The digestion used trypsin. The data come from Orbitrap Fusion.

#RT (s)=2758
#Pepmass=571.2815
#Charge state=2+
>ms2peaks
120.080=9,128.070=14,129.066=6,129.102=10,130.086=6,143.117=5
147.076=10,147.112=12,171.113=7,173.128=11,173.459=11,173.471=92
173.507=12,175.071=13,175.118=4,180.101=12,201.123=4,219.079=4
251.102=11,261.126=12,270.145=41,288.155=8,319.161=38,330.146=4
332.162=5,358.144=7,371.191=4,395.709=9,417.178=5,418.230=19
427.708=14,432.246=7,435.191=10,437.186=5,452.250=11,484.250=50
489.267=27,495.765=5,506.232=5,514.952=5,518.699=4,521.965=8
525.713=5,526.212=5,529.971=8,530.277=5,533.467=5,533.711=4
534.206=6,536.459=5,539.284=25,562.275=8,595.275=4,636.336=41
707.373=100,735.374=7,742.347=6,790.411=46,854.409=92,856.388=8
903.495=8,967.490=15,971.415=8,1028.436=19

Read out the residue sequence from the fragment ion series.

Precursor at m/z 571.2815 and 2+, hence neutral mass 1140.548 Da.

The y ladder begins at 19.018 (water plus a proton) and is read from the C-terminus:
y1 147.112: +128.094 = K
y3 319.161: +172.049 = a gap that may be D + G (this step gives no order)
y4 418.230: +99.069 = V
y5 489.267: +71.037 = A
y6 636.336: +147.069 = F
y7 707.373: +71.037 = A
y8 854.409: +147.036 = M(+15.99)
y9 967.490: +113.081 = L/I
Beyond the last y ion, up to the whole peptide (MH+): 174.07 = a mass that would fit S + S

b fragments, read from the N-terminus, starting with one proton (1.007):
b2 175.071: +174.064 = a mass that would fit S + S
b3 288.155: +113.084 = L/I
b4 435.191: +147.036 = M(+15.99)
b5 506.232: +71.041 = A

Result: <174.064>LM[Oxidation]AFAV<172.049>K, incomplete where a mass is shown. I and L are not distinguished.

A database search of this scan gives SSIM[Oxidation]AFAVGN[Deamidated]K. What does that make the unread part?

174.064 = SS (calculated 174.064)
172.049 = GN[Deamidated] (calculated 172.048)
Calculated mass 1140.549 Da; observed 1140.548 Da.

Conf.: 98%
Peak identities:
mz,ion
707.373,y7
854.409,y8
484.250,y9²⁺
790.411,y8-CH4SO
636.336,y6
270.145,b3-H2O
319.161,y3
489.267,y5
539.284,precursor-CH4SO²⁺
418.230,y4
967.490,y9
427.708,y8²⁺
175.071,b2
261.126,IM[Oxidation] internal
147.112,y1
452.250,y9-CH4SO²⁺
173.128,SI-CO internal
435.191,b4
129.102,y1-H2O
147.076,a2
395.709,y8-CH4SO²⁺
120.080,imm. F
288.155,b3
562.275,precursor-H2O²⁺
903.495,y9-CH4SO
171.113,AV internal
130.086,y1-NH3
417.178,b4-H2O
332.162,IM[Oxidation]A internal
143.117,AV-CO internal
437.186,M[Oxidation]AFA internal
506.232,b5
201.123,SI internal
219.079,M[Oxidation]A internal
371.191,b4-CH4SO